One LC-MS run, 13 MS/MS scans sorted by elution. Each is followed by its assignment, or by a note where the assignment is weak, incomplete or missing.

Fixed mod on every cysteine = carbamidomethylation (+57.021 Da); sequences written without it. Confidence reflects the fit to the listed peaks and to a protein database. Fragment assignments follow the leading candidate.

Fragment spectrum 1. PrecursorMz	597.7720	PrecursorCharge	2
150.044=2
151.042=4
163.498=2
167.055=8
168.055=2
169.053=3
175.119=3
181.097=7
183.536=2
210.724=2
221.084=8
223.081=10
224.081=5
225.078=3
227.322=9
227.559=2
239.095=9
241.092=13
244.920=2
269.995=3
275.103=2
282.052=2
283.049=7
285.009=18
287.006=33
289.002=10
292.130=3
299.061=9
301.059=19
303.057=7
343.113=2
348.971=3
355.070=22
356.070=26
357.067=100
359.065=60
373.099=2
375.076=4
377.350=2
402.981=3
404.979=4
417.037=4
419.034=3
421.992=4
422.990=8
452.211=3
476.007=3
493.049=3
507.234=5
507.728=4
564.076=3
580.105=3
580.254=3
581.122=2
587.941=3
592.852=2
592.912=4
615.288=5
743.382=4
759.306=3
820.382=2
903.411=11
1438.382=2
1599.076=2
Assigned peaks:
mz,ion
175.119,y1
275.103,b2-NH3
292.130,b2
452.211,y6²⁺
507.728,y7-NH3²⁺
580.254,b4
615.288,y4
743.382,y5
903.411,y6
Interpretation: YQCKNYYR
Reliability: 0.90
Close rivals: none
Elemental formula: C53H75N15O15S
Share of listed intensity explained: 7%
Precursor neutral mass: 1193.529 Da

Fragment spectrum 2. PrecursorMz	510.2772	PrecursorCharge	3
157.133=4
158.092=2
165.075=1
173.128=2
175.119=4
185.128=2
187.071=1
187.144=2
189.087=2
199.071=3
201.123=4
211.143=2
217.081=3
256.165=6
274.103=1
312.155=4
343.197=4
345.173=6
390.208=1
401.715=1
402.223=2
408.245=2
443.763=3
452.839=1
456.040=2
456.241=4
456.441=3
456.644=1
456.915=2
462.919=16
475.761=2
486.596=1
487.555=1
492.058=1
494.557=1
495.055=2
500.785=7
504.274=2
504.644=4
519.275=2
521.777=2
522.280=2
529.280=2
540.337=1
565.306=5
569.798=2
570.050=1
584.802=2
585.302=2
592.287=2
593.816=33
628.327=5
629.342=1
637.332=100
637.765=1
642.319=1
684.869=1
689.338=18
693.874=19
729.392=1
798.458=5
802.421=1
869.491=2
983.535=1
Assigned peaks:
mz,ion
157.133,AI-CO internal
158.092,y1-NH3
173.128,IS-CO internal
175.119,y1
185.128,AI internal
187.071,GE internal
201.123,IS internal
256.165,b3
274.103,SGE internal
343.197,b4
390.208,y4
408.245,y8²⁺
443.763,y9²⁺
462.919,y14³⁺
486.596,y15³⁺
500.785,y10²⁺
504.274,p-H2O³⁺
529.280,y5-NH3
565.306,y11²⁺
585.302,y12-NH3²⁺
593.816,y12²⁺
628.327,y13-H2O²⁺
637.332,y13²⁺
684.869,y14-H2O²⁺
693.874,y14²⁺
729.392,y15²⁺
798.458,y8-NH3
869.491,y9-NH3
Interpretation: AAISGENAGLVRASGR
Reliability: 0.99
Close rivals: none
Elemental formula: C62H109N23O22
Share of listed intensity explained: 73%
Precursor neutral mass: 1527.810 Da

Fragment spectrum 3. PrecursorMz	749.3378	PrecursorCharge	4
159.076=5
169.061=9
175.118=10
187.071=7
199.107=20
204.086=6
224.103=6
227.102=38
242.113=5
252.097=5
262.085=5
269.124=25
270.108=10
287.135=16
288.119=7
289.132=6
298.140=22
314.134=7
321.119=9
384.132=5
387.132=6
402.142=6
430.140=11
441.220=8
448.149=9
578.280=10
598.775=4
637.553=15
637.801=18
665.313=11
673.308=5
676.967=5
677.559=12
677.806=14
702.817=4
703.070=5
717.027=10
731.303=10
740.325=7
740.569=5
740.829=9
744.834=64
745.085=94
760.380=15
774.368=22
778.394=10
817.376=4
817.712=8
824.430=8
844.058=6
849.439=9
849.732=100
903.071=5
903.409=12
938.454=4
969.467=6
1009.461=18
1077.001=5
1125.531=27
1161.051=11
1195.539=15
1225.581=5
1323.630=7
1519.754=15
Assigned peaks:
mz,ion
159.076,a2
169.061,b2-H2O
175.118,y1
187.071,b2
199.107,PT internal
227.102,PE internal
262.085,TC internal
270.108,b3-H2O
287.135,y2-NH3
288.119,b3
289.132,CK internal
298.140,PEA internal
314.134,PTD internal
387.132,CPE internal
430.140,b4-H2O
441.220,y3
448.149,b4
578.280,y4
665.313,y5
677.559,y22⁴⁺
677.806,y22⁴⁺ M+1
702.817,y23⁴⁺
703.070,y23⁴⁺ M+1
731.303,PTDECK internal
744.834,p-H2O⁴⁺
745.085,p-NH3⁴⁺
760.380,y12²⁺
774.368,y19³⁺
778.394,y6
817.376,y20³⁺
817.712,y20³⁺ M+1
824.430,y13²⁺
849.439,y7
849.732,y21³⁺
903.071,y22³⁺
903.409,y22³⁺ M+1
1009.461,y8
1077.001,y17²⁺
1125.531,y18²⁺
1161.051,y19²⁺
1195.539,y9
1323.630,y10
1519.754,y12
Interpretation: EGTCPEAPTDECKPVKWCALSHHER
Reliability: 0.99
Close rivals: none
Elemental formula: C125H192N38O42S3
Share of listed intensity explained: 81%
Precursor neutral mass: 2993.322 Da

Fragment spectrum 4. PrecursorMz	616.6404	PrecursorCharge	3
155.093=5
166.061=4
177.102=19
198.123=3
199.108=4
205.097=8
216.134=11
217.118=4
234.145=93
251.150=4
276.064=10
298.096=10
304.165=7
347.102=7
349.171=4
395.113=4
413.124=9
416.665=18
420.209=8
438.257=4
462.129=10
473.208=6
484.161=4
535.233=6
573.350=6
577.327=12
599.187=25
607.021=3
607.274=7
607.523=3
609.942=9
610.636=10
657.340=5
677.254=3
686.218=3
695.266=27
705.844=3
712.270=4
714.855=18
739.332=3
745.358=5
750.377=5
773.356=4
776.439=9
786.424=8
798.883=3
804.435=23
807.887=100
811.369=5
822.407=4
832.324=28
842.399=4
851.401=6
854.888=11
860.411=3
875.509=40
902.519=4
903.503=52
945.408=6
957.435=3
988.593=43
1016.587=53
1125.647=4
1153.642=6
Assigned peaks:
mz,ion
177.102,a2
205.097,b2
216.134,y2-H2O
217.118,y2-NH3
234.145,y2
251.150,IH internal
276.064,CD internal
298.096,HC internal
304.165,b3
347.102,CDA internal
349.171,y3
413.124,HCD internal
416.665,y7²⁺
420.209,y4
462.129,CDAD internal
473.208,y8²⁺
484.161,HCDA internal
535.233,y5
573.350,b5
577.327,b11²⁺
610.636,p-H2O³⁺
657.340,b12²⁺
677.254,y6-H2O
695.266,y6
705.844,b13-H2O²⁺
714.855,b13²⁺
750.377,b14²⁺
776.439,a8
786.424,b8-H2O
798.883,b15-H2O²⁺
804.435,b8
807.887,b15²⁺
822.407,y15²⁺
832.324,y7
842.399,b16-H2O²⁺
851.401,b16²⁺
875.509,a9
903.503,b9
945.408,y8
988.593,a10
1016.587,b10
1125.647,a11
1153.642,b11
Interpretation: GFVLRGSSVIHCDADSK
Reliability: 0.99
Close rivals: none
Elemental formula: C78H126N24O26S
Share of listed intensity explained: 86%
Precursor neutral mass: 1846.899 Da

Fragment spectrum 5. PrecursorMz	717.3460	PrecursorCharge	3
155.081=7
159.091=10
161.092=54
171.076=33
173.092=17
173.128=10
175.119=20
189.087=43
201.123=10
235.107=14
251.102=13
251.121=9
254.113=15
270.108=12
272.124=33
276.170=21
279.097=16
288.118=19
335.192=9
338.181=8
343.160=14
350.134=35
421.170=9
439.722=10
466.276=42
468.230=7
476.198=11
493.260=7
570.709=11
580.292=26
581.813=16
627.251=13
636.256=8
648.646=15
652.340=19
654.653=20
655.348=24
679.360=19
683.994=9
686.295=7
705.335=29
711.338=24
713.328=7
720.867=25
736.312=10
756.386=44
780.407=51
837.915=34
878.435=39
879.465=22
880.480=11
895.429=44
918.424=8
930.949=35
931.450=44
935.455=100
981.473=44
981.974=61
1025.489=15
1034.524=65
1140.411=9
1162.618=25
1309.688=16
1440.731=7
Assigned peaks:
mz,ion
155.081,GP internal
161.092,a2
171.076,b2-H2O
173.092,TA internal
175.119,y1
189.087,b2
235.107,YA internal
251.102,DY-CO internal
270.108,TAD-H2O internal
272.124,b3-H2O
276.170,FK internal
279.097,DY internal
288.118,TAD internal
338.181,y2
343.160,b4-H2O
350.134,ADY internal
421.170,ADYA internal
439.722,y7²⁺
466.276,y3
468.230,y8²⁺
476.198,b5
581.813,y10²⁺
652.340,y5
654.653,y17³⁺
655.348,y11²⁺
711.338,p-H2O³⁺
720.867,y12²⁺
756.386,y13²⁺
837.915,y14²⁺
878.435,y7
895.429,y15²⁺
918.424,y8-NH3
930.949,y16²⁺
931.450,y16²⁺ M+1
935.455,y8
981.473,y17²⁺
981.974,y17²⁺ M+1
1034.524,y9
1162.618,y10
1309.688,y11
1440.731,y12
Interpretation: TSTADYAMFKVGPEADKYR
Reliability: 0.99
Close rivals: none
Elemental formula: C95H144N24O31S
Share of listed intensity explained: 77%
Precursor neutral mass: 2149.016 Da

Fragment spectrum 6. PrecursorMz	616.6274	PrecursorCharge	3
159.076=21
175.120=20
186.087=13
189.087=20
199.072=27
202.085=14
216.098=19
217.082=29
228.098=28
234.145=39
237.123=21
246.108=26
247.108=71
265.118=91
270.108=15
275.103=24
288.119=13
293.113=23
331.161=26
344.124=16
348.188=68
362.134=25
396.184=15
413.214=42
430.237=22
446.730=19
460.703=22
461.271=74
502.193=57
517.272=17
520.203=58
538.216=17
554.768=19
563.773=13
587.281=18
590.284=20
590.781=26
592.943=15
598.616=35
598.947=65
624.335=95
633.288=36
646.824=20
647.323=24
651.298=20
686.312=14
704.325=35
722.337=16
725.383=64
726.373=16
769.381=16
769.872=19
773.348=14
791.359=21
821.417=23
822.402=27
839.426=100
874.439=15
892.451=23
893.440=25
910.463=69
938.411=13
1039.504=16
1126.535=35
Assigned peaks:
mz,ion
159.076,GT internal
186.087,AN internal
189.087,SE-CO internal
199.072,SE-H2O internal
216.098,NT internal
217.082,SE internal
228.098,SGT-H2O internal
234.145,y2
246.108,SGT internal
265.118,a2
270.108,ASE-H2O internal
275.103,b2-H2O
288.119,ASE internal
293.113,b2
331.161,y3-NH3
348.188,y3
362.134,b3-H2O
446.730,y8-H2O²⁺
461.271,y4
520.203,b5-H2O
538.216,b5
554.768,y10-H2O²⁺
563.773,y10²⁺
590.284,y11-H2O²⁺
590.781,y11-NH3²⁺
624.335,y5
633.288,b6-H2O
646.824,y12-H2O²⁺
647.323,y12-NH3²⁺
651.298,b6
704.325,b7-H2O
722.337,b7
725.383,y6
769.381,y15-H2O²⁺
769.872,y15-NH3²⁺
791.359,b8-H2O
821.417,y7-H2O
822.402,y7-NH3
839.426,y7
892.451,y8-H2O
893.440,y8-NH3
910.463,y8
938.411,b9
1039.504,y9
1126.535,y10
Interpretation: EYSGTIASEANTYLNSK
Reliability: 0.99
Close rivals: none
Elemental formula: C79H122N20O31
Share of listed intensity explained: 74%
Precursor neutral mass: 1846.860 Da

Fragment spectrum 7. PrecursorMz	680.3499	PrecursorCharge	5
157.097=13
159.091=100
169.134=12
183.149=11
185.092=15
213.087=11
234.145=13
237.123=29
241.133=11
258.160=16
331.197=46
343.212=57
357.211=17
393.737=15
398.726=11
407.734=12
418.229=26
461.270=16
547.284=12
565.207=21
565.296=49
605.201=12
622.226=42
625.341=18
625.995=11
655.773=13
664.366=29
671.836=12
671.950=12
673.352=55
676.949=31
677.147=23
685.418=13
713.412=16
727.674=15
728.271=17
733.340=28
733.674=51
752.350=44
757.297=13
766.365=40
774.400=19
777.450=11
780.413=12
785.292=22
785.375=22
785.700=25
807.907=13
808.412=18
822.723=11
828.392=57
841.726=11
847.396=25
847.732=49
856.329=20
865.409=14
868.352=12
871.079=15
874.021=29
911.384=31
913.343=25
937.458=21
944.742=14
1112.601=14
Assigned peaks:
mz,ion
357.211,b6²⁺
398.726,b7-H2O²⁺
407.734,b7²⁺
461.270,y4
673.352,y6
676.949,p-NH3⁵⁺
677.147,p-NH3⁵⁺ M+1
685.418,a6
713.412,b6
774.400,y7
807.907,y14²⁺
808.412,y14²⁺ M+1
937.458,y8
Interpretation: SKRMPITYDNGFLFIHTDKPVYTPDQSVK
Reliability: 0.90
Close rivals: none
Elemental formula: C155H237N39O45S
Share of listed intensity explained: 18%
Precursor neutral mass: 3396.713 Da

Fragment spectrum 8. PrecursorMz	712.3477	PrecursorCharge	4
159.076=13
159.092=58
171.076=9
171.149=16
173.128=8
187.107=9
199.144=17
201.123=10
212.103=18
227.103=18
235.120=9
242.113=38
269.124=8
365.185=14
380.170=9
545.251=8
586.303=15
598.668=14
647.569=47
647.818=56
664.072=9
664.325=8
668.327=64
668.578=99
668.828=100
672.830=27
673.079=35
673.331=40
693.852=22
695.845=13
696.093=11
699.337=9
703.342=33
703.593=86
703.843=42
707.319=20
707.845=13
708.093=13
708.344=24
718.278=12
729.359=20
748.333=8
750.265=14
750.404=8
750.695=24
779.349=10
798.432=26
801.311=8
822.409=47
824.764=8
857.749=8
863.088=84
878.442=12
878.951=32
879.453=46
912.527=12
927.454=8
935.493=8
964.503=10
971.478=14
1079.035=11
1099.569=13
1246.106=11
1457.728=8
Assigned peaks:
mz,ion
159.076,b2
159.092,imm(W)
242.113,b3-H2O
269.124,PNG internal
365.185,y3
545.251,WATW internal
586.303,y13³⁺
647.569,y21⁴⁺
647.818,y21⁴⁺ M+1
672.830,y22⁴⁺
673.079,y22⁴⁺ M+1
673.331,y22⁴⁺ M+2
693.852,y10²⁺
707.845,p-H2O⁴⁺
708.093,p-NH3⁴⁺
708.344,p-NH3⁴⁺ M+1
822.409,y12²⁺
863.088,y21³⁺
878.951,y13²⁺
879.453,y13²⁺ M+1
935.493,y14²⁺
971.478,y7
1099.569,y8
1457.728,y11
Interpretation: ASTPNGYDNGIIWATWKTRWYSMK
Reliability: 0.90
Close rivals: none
Elemental formula: C131H188N34O36S
Share of listed intensity explained: 45%
Precursor neutral mass: 2845.362 Da

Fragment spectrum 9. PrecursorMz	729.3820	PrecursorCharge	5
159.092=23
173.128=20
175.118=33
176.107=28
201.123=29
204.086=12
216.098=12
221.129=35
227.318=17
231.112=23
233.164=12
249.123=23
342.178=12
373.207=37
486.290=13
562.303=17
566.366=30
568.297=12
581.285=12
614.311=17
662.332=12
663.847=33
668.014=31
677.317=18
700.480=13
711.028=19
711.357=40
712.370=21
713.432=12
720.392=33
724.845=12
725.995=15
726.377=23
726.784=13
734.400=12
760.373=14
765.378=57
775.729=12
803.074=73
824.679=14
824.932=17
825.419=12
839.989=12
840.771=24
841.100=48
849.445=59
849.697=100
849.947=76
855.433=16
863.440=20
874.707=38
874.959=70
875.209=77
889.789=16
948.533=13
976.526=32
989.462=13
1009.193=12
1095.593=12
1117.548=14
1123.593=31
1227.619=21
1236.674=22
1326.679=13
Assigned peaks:
mz,ion
175.118,y1
221.129,a2
231.112,b2-H2O
249.123,b2
342.178,y3-NH3
562.303,b9²⁺
668.014,y17³⁺
711.028,y18³⁺
711.357,y18³⁺ M+1
765.378,y19³⁺
803.074,y20³⁺
840.771,y21³⁺
841.100,y21³⁺ M+1
863.440,b7
889.789,y22³⁺
948.533,a8
976.526,b8
1095.593,a9
1117.548,y10-NH3
1123.593,b9
1236.674,b10
Interpretation: FTVDRPFLFLIYEHRTSCLLFMGRVANPSR
Reliability: 0.90
Close rivals: none
Elemental formula: C167H256N46O42S2
Share of listed intensity explained: 36%
Precursor neutral mass: 3641.874 Da

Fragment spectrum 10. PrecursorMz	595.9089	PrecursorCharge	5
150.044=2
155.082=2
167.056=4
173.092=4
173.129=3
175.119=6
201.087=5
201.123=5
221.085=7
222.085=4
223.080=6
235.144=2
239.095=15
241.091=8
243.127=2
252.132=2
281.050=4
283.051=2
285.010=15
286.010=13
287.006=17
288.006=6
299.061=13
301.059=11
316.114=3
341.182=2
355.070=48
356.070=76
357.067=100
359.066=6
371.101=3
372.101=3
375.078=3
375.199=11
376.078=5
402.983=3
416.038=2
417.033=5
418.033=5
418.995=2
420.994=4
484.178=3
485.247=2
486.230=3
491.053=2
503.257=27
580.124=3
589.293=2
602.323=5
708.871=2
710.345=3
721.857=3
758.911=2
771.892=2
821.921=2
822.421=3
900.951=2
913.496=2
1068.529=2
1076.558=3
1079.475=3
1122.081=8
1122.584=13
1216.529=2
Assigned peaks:
mz,ion
173.092,a2
175.119,y1
201.087,b2
243.127,y4-H2O²⁺
252.132,y4²⁺
316.114,b3
375.199,y3
485.247,y4-H2O
486.230,y4-NH3
503.257,y4
602.323,y5
708.871,b14-H2O²⁺
721.857,y13²⁺
821.921,y15²⁺
822.421,y15²⁺ M+1
900.951,y17²⁺
913.496,b9
1076.558,b10
1079.475,y10
1122.081,b22²⁺
1122.584,b22²⁺ M+1
1216.529,y11
Interpretation: AEDLVGKSLYVSATVILHSGSDMVQAER
Reliability: 0.99
Close rivals: none
Elemental formula: C128H211N35O44S
Share of listed intensity explained: 21%
Precursor neutral mass: 2974.508 Da

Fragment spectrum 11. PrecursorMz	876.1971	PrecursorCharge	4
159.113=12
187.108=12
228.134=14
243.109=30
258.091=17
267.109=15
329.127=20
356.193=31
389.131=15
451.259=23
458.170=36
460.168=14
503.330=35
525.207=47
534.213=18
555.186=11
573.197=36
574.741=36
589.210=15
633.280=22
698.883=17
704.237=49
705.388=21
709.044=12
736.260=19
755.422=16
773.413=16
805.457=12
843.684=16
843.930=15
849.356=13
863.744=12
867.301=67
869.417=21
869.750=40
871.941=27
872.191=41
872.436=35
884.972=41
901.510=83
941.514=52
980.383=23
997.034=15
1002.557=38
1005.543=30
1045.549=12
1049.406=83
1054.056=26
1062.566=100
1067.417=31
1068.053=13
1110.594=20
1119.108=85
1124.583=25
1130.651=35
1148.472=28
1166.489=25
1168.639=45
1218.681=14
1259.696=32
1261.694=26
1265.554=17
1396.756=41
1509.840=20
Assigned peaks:
mz,ion
159.113,SV-CO internal
187.108,SV internal
228.134,LN internal
243.109,NQ internal
258.091,PC internal
267.109,HE internal
329.127,PCA internal
356.193,LNQ internal
389.131,b3
451.259,y8²⁺
458.170,PCAE internal
460.168,b4
503.330,y4
573.197,PCAED internal
589.210,b5
698.883,y12²⁺
704.237,b6
705.388,y6
736.260,PCAEDY internal
755.422,y13²⁺
867.301,b7
871.941,p-NH3⁴⁺
872.191,p-NH3⁴⁺ M+1
872.436,p-NH3⁴⁺ M+2
884.972,y15²⁺
901.510,y8
941.514,y16²⁺
980.383,b8
997.034,y17-NH3²⁺
1002.557,y9
1005.543,y17²⁺
1049.406,b9-H2O
1054.056,y18-NH3²⁺
1062.566,y18²⁺
1067.417,b9
1110.594,y19-NH3²⁺
1119.108,y19²⁺
1130.651,y10
1148.472,b10-H2O
1166.489,b10
1168.639,y20²⁺
1259.696,y11
1261.694,y22²⁺
1265.554,b11
1396.756,y12
1509.840,y13
Interpretation: MPCAEDYLSVVLNQLCVLHEKTPVSDRVTK
Reliability: 0.55
Close rivals: PMCAEDYLSVVLNQLCVLHEKTPVSDRVTK (prob. 0.45)
Precursor neutral mass: 3500.759 Da

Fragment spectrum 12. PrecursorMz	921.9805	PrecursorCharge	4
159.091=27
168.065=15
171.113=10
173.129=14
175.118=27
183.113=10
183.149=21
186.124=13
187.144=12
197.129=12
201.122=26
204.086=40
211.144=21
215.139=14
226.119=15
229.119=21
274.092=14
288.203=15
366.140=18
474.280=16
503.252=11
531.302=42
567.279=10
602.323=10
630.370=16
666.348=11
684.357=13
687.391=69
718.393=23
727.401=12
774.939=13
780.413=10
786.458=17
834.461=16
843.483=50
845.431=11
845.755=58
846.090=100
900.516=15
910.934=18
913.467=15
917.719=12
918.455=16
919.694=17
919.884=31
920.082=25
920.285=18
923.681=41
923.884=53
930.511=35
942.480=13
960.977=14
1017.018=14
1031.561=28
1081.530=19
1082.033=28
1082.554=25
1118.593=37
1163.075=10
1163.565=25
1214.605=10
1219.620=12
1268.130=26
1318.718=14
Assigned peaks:
mz,ion
159.091,imm(W)
175.118,y1
288.203,y2
474.280,y3
531.302,y4
567.279,b6-H2O
630.370,y5
666.348,b7-H2O
684.357,b7
687.391,y6
718.393,b14-H2O²⁺
727.401,b14²⁺
774.939,b15-H2O²⁺
786.458,y7
834.461,b16²⁺
843.483,y8
917.719,p-NH3⁴⁺
930.511,y9
1031.561,y10
1118.593,y11
1214.605,y23-H2O²⁺
1318.718,y13
Interpretation: ESGPTLVKPTQTLTLTCTFSGFSLSTSGVGVGWIR
Reliability: 0.90
Close rivals: none
Elemental formula: C164H262N42O52S
Share of listed intensity explained: 36%
Precursor neutral mass: 3683.893 Da

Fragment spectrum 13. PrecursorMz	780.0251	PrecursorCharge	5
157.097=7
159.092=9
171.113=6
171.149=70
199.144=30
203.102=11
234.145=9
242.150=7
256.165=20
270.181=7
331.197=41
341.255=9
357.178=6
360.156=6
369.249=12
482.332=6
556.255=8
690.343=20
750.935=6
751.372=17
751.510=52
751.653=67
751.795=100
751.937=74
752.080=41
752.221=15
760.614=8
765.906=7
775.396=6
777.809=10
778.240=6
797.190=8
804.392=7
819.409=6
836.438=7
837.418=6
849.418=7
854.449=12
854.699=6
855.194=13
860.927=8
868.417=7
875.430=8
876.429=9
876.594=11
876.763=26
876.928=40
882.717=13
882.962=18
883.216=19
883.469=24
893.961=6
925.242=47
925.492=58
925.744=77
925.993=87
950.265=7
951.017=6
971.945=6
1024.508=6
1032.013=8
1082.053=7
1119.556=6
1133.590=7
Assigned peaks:
mz,ion
157.097,y3-H2O²⁺
159.092,imm(W)
171.149,a2
199.144,b2
234.145,y2
256.165,b3
331.197,y3
341.255,a4
369.249,b4
482.332,b5
690.343,y6
804.392,y7
875.430,y8
1032.013,y17²⁺
Interpretation: VVGLIQDLKPNTIMVLVNYIHFKAQWANPFDPSK
Reliability: 0.90
Close rivals: none
Elemental formula: C183H283N45O47S
Share of listed intensity explained: 20%
Precursor neutral mass: 3895.089 Da

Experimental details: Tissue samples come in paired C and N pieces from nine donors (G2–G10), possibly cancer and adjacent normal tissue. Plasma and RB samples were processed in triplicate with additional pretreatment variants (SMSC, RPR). Recorded for this sample: material: plasma. The digesting enzyme was trypsin. Dissociation method: HCD.